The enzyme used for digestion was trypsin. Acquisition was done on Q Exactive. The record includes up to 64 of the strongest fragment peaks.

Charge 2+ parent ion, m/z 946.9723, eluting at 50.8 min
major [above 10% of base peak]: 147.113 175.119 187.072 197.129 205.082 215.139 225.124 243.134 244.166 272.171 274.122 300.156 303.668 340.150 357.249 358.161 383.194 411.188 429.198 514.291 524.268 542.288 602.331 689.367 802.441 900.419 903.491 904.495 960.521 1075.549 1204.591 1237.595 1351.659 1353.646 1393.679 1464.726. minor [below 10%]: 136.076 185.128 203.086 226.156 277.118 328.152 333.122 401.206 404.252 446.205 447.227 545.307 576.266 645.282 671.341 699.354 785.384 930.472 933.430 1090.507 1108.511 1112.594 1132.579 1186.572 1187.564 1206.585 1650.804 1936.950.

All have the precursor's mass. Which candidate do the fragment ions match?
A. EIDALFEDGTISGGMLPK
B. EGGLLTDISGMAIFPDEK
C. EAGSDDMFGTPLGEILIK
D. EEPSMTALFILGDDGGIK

Answer: A, EIDALFEDGTISGGMLPK. The number of matched b and y ions is 19 for A, 2 for B, 1 for C and 1 for D.

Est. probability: 99%
Identified fragments: y1 147.113, int(AL) 185.128, int(DA) 187.072, a2 215.139, b2-H2O 225.124, y2-H2O 226.156, b2 243.134, y2 244.166, int(FE) 277.118, int(IDA) 300.156, int(SGGM) 333.122, b3-H2O 340.150, y3 357.249, b3 358.161, a4 401.206, b4-H2O 411.188, b4 429.198, int(DALF) 447.227, a5 514.291, b5-H2O 524.268, b5 542.288, y5 545.307, y6 602.331, b6-H2O 671.341, y7 689.367, y8 802.441, y9 903.491, b8 933.430, y10 960.521, y11 1075.549, b11-H2O 1186.572, y12-NH3 1187.564, b11 1204.591, y13 1351.659, y14 1464.726, y16 1650.804